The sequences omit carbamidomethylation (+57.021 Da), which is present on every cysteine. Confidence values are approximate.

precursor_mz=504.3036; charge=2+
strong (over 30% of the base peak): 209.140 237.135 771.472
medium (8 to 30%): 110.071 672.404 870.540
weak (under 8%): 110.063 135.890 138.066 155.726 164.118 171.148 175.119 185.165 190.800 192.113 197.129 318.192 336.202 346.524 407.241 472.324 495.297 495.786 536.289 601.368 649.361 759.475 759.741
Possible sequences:
1. HVVAELLAR	confident, 99%
Elemental formula: C45H78N14O12 | Calculated monoisotopic mass: 1006.5924 Da | Error: +0.3 ppm | Intensity explained: 92% | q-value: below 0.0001 | Protein match: NAD dependent epimerase/dehydratase family protein (FEAC_21240, A0A0D8FSM1) | Residues: 15-23 | Order taken from the database: L7-A8
Matched peaks:
  110.071 immonium H
  175.119 y1
  209.140 a2
  237.135 b2
  318.192 b3-18
  336.202 b3
  407.241 b4
  472.324 y4
  495.297 precursor-18^2+
  495.786 precursor-17^2+
  601.368 y5
  649.361 b6
  672.404 y6
  771.472 y7
  870.540 y8

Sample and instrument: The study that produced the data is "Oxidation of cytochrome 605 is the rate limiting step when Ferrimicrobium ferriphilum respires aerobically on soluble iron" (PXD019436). The analysed material came from Ferrimicrobium acidiphilum DSM 19497. Recorded for this sample: strain: DSM 19497; material: cells. The protease used was trypsin. For these measurements the instrument was Orbitrap Fusion and fragmentation was done by HCD.